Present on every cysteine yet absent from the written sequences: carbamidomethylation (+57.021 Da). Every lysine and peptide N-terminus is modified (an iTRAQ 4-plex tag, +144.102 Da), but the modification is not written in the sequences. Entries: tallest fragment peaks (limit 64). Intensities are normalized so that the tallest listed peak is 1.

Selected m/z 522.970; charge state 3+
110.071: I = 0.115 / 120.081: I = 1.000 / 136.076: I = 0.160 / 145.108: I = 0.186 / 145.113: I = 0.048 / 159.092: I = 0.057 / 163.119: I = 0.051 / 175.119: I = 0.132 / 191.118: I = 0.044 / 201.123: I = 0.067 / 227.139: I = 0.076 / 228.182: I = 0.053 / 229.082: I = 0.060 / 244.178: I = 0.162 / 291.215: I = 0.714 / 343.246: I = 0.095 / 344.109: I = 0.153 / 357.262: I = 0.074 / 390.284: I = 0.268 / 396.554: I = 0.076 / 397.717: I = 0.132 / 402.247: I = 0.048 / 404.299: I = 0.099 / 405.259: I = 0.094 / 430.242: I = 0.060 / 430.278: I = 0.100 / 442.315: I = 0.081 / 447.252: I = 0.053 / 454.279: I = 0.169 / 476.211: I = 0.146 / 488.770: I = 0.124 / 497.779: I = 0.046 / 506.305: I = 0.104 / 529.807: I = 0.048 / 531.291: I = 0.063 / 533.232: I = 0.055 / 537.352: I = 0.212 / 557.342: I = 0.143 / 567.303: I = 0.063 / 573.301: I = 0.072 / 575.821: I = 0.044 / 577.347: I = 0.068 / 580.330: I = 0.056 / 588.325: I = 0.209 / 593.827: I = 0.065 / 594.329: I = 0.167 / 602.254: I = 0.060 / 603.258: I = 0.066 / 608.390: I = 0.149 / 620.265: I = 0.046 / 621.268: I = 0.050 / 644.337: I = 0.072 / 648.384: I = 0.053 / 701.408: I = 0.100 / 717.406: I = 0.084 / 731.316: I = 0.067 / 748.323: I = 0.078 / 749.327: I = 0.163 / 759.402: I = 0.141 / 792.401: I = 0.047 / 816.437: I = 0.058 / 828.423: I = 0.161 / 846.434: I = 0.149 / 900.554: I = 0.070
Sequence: VVVDSDSLAFVK (firm, 99%)
Modified residues: only the fixed ones
Bonds covered: 10 of 11
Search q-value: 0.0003
Fragment matches:
y1 291.215
y2 390.284
y3 537.352
y4 608.390
b1 244.178
b2 343.246
b3 442.315
b4 557.342
b6 759.402
b7 846.434
b7-H2O 828.423
internal SL 201.123
imm F 120.081
tag ion 145.108

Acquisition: In terms of species, the sample is from Mus musculus. Conditions of this sample: material: sperm; itraq mix: Cmtm4 knockout and wild type. Digestion protease: trypsin. Measured on Q Exactive.